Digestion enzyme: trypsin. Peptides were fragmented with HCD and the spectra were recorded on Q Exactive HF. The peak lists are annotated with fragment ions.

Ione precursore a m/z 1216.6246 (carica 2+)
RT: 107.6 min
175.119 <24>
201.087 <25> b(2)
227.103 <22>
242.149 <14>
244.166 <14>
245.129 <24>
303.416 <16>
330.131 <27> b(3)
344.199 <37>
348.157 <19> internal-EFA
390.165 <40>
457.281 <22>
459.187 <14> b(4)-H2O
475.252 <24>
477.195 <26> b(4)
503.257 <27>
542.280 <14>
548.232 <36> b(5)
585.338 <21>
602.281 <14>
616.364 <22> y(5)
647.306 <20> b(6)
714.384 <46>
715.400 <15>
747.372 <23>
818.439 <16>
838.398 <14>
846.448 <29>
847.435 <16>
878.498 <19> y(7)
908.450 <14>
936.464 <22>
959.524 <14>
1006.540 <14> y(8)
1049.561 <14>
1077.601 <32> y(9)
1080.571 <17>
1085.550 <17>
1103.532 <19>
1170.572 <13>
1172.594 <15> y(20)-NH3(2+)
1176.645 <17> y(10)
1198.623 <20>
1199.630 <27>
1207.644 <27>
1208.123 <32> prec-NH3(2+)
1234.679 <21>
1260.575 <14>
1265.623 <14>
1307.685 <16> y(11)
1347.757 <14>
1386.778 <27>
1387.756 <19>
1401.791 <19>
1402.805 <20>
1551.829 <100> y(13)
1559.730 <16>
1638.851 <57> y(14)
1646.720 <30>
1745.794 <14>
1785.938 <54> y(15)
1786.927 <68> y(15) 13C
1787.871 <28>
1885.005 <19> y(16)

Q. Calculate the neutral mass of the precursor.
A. With 1.00728 as the proton mass, (m/z − 1.00728) × 2 = 2431.235 Da.

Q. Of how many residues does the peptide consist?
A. The peptide is 21 residues long.

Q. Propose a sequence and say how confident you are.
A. AEEFAVFSPFMVAQYVLEVQK (confidence 0.99)

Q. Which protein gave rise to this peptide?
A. Unhealthy ribosome biogenesis protein 2 homolog (URB2, Q14146), residues 1439 to 1459.

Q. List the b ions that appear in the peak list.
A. b2, b3, b4, b5 and b6.

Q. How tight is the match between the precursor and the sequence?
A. +8.7 ppm, based on a calculated m/z of 1216.6140.